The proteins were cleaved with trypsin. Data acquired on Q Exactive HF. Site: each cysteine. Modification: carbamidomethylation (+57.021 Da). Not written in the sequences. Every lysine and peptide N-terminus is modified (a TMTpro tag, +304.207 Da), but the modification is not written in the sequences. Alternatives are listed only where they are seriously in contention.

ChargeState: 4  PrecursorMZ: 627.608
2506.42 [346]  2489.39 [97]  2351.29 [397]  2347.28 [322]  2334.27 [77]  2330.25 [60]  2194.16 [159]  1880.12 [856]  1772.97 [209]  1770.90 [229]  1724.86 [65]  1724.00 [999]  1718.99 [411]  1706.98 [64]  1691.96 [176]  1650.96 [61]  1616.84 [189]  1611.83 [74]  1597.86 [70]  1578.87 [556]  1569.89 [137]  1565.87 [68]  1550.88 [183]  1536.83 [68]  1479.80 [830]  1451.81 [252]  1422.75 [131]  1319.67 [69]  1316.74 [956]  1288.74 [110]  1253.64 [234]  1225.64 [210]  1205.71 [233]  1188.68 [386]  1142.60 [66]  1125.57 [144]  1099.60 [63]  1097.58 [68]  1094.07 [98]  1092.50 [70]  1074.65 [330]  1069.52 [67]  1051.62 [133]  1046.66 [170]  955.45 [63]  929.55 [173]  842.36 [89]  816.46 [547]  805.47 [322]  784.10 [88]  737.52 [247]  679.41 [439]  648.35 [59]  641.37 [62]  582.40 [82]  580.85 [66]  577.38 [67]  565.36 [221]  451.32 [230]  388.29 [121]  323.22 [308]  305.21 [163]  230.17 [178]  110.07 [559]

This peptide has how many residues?
13 residues long.

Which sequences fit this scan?
#1 KPGCHQYVIHNNK, probability 99%

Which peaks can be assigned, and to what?
1316.74 [b(6)], 1479.80 [b(7)], 110.07 [Imm-H], 1578.87 [b(8)], 816.46 [y(4)], 679.41 [y(3)], 1188.68 [b(5)], 1451.81 [a(7)], 737.52 [b(1)], 451.32 [y(1)], 1770.90 [y(12)], 565.36 [y(2)], 1550.88 [a(8)], 1691.96 [b(9)], 929.55 [y(5)], 305.21 [cleaved tag], 1051.62 [b(4)], 1288.74 [a(6)], 648.35 [b(11)^3+]

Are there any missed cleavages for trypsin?
The peptide contains none.